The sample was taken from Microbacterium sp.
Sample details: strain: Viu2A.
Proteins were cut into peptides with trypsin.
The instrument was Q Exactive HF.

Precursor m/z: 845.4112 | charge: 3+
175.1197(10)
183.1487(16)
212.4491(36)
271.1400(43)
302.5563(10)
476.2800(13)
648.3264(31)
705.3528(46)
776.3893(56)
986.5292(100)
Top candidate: AAQVWEYVEQGTDAPLAGGDLSTR
Match probability: 0.90
PTMs: none
Formula: C110H168N30O39
Calculated monoisotopic mass: 2533.2085 Da
Matched intensity: 83%
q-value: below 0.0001
Fragment matches:
y1 175.1197
b3 271.1400
y4 476.2800
y6 648.3264
y7 705.3528
y8 776.3893
y10 986.5292